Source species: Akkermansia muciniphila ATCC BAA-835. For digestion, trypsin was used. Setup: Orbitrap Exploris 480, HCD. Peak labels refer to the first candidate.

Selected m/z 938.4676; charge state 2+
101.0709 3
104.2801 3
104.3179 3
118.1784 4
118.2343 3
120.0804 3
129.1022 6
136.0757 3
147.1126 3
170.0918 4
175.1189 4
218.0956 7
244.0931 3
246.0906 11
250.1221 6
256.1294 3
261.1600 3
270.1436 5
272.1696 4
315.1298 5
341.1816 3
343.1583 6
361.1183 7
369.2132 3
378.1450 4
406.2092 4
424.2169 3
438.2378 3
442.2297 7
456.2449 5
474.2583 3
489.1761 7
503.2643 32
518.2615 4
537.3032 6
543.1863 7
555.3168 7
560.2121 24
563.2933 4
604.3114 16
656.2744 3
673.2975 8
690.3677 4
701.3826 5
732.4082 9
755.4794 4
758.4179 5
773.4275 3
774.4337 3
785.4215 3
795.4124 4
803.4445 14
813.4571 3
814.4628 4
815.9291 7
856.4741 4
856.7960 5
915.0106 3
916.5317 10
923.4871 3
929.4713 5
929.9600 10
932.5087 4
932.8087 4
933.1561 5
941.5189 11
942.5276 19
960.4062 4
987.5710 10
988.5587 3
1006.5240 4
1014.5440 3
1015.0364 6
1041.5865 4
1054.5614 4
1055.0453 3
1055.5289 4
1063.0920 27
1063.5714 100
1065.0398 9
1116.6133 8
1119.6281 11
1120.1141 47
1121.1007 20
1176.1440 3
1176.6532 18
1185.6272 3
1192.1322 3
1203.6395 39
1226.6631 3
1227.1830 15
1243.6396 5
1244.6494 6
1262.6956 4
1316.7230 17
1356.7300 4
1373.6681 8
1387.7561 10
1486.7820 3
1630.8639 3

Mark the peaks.
1203.6395: y12, 503.2643: y5, 560.2121: b5, 1316.7230: y13, 604.3114: y6, 803.4445: y8, 246.0906: b2, 987.5710: y10, 929.9600: precursor-NH3^2+, 916.5317: y9, 1387.7561: y14, 732.4082: y7, 673.2975: b6, 1373.6681: b13, 1116.6133: y11, 815.9291: y16^2+, 543.1863: b5-NH3, 489.1761: b4, 218.0956: a2, 361.1183: b3, 129.1022: y1-H2O, 250.1221: y2, 758.4179: y15^2+, 929.4713: precursor-H2O^2+, 315.1298: int DQA, 960.4062: b9, 406.2092: y4, 101.0709: immonium Q, 1185.6272: y12-H2O, 1630.8639: y16, 256.1294: int TPG, 147.1126: y1, 656.2744: b6-NH3

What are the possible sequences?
{"NMDQAISEALAKTPGVCK": 0.99}
Probable co-eluting peptide: LFQEISDVPAPLPYQR (2+), giving 175.1189: y1, 261.1600: b2, 518.2615: b4, 563.2933: y4, 773.4275: y6, 941.5189: y8